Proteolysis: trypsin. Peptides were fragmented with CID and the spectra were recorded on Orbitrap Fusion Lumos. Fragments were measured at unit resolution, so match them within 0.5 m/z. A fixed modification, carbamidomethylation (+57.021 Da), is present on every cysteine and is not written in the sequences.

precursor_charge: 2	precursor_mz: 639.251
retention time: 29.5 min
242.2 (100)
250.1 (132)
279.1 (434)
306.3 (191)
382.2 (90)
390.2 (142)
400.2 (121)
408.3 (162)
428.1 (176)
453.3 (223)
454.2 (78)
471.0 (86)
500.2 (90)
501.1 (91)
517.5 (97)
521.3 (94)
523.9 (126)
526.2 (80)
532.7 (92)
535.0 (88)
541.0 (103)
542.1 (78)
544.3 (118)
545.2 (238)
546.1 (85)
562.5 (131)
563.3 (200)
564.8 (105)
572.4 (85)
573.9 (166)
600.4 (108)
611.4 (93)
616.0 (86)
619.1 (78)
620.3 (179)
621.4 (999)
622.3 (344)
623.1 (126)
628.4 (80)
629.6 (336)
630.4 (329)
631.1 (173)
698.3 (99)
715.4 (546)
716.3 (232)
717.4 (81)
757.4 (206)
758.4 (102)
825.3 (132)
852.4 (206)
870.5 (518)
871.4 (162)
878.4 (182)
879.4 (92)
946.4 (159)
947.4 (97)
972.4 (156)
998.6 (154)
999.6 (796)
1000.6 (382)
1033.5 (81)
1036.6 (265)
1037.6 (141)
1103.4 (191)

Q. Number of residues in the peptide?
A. The peptide has 10 residues.

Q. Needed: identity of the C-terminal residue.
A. The residue is arginine (R).

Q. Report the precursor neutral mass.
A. 1276.487 Da, calculated as (m/z − 1.00728) × 2.

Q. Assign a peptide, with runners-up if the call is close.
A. [-17.0265]-QSNSYDM[+15.9949]FMR
Chance of being right: 99%
Lower-ranked matches: none

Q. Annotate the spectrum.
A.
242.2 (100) ?
250.1 (132) ?
279.1 (434) ?
306.3 (191) y2
382.2 (90) b4-H2O
390.2 (142) ?
400.2 (121) b4
408.3 (162) ?
428.1 (176) ?
453.3 (223) y3
454.2 (78) y3 iso1
471.0 (86) ?
500.2 (90) ?
501.1 (91) ?
517.5 (97) ?
521.3 (94) ?
523.9 (126) ?
526.2 (80) ?
532.7 (92) ?
535.0 (88) ?
541.0 (103) ?
542.1 (78) ?
544.3 (118) ?
545.2 (238) b5-H2O
546.1 (85) b5-H2O iso1
562.5 (131) ?
563.3 (200) b5
564.8 (105) ?
572.4 (85) ?
573.9 (166) ?
600.4 (108) y4
611.4 (93) ?
616.0 (86) ?
619.1 (78) ?
620.3 (179) ?
621.4 (999) ?
622.3 (344) ?
623.1 (126) ?
628.4 (80) ?
629.6 (336) ?
630.4 (329) precursor-H2O++
631.1 (173) ?
698.3 (99) ?
715.4 (546) y5
716.3 (232) y5 iso1
717.4 (81) ?
757.4 (206) ?
758.4 (102) ?
825.3 (132) b7
852.4 (206) ?
870.5 (518) ?
871.4 (162) ?
878.4 (182) y6
879.4 (92) y6 iso1
946.4 (159) ?
947.4 (97) ?
972.4 (156) b8
998.6 (154) ?
999.6 (796) ?
1000.6 (382) ?
1033.5 (81) ?
1036.6 (265) ?
1037.6 (141) ?
1103.4 (191) b9